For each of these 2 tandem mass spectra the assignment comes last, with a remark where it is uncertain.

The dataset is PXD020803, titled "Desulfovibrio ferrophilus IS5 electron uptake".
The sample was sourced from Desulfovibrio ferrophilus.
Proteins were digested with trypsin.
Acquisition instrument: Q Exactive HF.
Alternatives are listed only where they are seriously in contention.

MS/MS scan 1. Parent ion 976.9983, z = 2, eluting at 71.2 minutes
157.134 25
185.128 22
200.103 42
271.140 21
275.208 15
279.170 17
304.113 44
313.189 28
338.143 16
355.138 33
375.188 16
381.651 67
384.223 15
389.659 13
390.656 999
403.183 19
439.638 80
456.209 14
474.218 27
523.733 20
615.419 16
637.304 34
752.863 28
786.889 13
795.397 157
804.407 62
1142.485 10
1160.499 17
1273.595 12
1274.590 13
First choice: TSDVAGDGTTTATILAQAIF (60%)
Peaks accounted for: b3 (304.11); b5 (474.22); b4 (403.18); b13-H2O (1160.50); y2 (279.17); a4 (375.19); b5-H2O (456.21); b14-H2O M+1 (1274.59); b14-H2O (1273.60)

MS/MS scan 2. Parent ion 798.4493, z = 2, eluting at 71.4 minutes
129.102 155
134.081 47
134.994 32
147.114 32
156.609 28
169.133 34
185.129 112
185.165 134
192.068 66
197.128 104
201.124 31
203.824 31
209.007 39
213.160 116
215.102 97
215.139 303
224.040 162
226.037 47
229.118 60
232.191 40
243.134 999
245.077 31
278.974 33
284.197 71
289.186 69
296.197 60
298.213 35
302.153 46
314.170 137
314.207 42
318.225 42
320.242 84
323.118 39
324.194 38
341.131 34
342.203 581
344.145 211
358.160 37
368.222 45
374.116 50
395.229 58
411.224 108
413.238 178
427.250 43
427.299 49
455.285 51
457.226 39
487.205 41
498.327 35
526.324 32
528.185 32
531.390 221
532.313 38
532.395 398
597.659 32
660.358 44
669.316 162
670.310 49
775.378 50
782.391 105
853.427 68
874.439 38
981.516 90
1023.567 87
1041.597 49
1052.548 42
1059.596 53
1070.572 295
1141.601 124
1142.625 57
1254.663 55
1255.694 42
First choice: LEVIAPVVDEEIKAA (99%)
Elemental formula: C72H122N16O24
Calculated monoisotopic mass: 1594.8818 Da
Bonds covered: 8 of 14
Protein match: Polyribonucleotide nucleotidyltransferase (pnp, A0A2Z6AXE3)
Protein's organism: Desulfovibrio ferrophilus
Peaks accounted for: b2 (243.13); b3 (342.20); a2 (215.14); y10 (1070.57); internal VDE (344.15); internal EVIA (413.24); internal VVD (314.17); y11 (1141.60); internal PVVD (411.22); internal VIA (284.20); y3 (289.19); internal PVV (296.20); b4 (455.29); internal DEE (374.12); y7 (775.38); y6 (660.36); a3 (314.21); y10-H2O (1052.55); internal DEEI (487.21); y8 (874.44); b3-H2O (324.19); a5 (498.33); b5 (526.32)